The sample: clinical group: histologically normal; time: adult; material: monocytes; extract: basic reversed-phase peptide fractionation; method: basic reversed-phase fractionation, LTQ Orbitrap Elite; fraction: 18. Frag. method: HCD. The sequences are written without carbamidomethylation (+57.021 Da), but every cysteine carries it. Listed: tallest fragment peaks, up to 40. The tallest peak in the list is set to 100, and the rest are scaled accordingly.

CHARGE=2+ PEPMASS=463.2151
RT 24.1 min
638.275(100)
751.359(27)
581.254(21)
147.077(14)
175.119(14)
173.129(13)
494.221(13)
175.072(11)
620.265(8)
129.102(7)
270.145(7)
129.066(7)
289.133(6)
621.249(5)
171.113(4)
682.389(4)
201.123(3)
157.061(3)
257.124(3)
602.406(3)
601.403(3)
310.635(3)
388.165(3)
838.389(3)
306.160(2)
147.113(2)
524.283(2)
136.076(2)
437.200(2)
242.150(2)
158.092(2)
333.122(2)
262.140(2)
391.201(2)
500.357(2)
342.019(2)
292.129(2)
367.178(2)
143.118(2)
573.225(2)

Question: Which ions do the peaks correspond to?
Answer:
- 175.119: y1 +R
- 306.160: y2 +M
- 437.200: y3 +M
- 494.221: y4 +G
- 581.254: y5 +S
- 638.275: y6 +G
- 751.359: y7 +L
- 838.389: y8 +S
- 175.072: b2 +SS
- 158.092: y1-NH3
- 289.133: y2-NH3
- 621.249: y6-NH3
- 310.635: y6-H2O++
- 367.178: y7-H2O++
- 157.061: b2-H2O
- 270.145: b3-H2O
- 147.077: a2
- 143.118: LG-CO internal
- 171.113: LG internal
- 173.129: SL-CO internal
- 201.123: SL internal
- 333.122: GSGM internal

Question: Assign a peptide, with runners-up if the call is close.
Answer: SSLGSGMMR
Estimated probability: 0.99

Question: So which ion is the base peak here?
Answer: m/z 638.275 is assigned as y6, that is, the last 6 residues (GSGMMR), charge 1+.

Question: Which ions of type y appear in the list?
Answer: y1, y2, y3, y4, y5, y6, y7 and y8.

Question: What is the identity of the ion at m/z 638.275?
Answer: The peak at m/z 638.275 belongs to y6, i.e. the last 6 residues (GSGMMR), charge 1+.

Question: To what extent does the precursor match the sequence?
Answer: Expected m/z 463.2151; deviation -0.1 ppm.